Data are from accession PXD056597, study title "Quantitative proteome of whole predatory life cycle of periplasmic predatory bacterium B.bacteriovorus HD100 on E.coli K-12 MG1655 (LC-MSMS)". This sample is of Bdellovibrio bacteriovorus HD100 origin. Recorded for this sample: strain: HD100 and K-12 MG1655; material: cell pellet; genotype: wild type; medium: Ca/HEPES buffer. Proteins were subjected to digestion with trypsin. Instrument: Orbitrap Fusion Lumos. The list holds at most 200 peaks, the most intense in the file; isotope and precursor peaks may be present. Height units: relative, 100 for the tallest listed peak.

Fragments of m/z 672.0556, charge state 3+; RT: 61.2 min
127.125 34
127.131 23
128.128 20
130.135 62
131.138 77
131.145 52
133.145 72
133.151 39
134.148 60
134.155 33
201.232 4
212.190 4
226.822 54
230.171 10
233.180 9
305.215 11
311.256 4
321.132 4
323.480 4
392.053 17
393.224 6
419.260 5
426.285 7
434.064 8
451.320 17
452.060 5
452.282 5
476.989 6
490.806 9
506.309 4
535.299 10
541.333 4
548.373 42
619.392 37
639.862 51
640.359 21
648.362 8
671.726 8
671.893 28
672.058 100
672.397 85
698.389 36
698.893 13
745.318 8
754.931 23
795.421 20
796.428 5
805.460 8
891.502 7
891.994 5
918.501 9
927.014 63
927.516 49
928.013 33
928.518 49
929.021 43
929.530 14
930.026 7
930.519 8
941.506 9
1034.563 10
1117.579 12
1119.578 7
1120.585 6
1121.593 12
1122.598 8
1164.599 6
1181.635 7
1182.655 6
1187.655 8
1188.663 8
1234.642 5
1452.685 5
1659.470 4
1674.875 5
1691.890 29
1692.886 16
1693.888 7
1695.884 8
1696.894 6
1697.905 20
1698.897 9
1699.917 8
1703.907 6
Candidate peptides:
  [+304.2071]-NK[+304.2071]ETQADIIAFR (high, 99%)
Elemental formula: C77[13C]14H150N20[15N]4O26 | Intensity explained: 49% | Source protein: Uncharacterized protein (Bd0382, Q6MQS8) | Residues: 283-294 | Neutral mass: 2013.145 Da
Identified fragments: 127.125 = tag reporter, 127.131 = tag reporter, 128.128 = tag reporter, 130.135 = tag reporter, 131.138 = tag reporter, 131.145 = tag reporter, 133.145 = tag reporter, 133.151 = tag reporter, 134.148 = tag reporter, 134.155 = tag reporter, 305.215 = intact tag, 393.224 = y3, 419.260 = b1, 426.285 = b2++, 490.806 = b3++, 506.309 = y4, 541.333 = b4++, 619.392 = y5, 672.058 = precursor+++, 672.397 = precursor+++ M+1, 698.389 = b7++, 698.893 = b7++ M+1, 754.931 = b8++, 805.460 = y7, 1034.563 = y9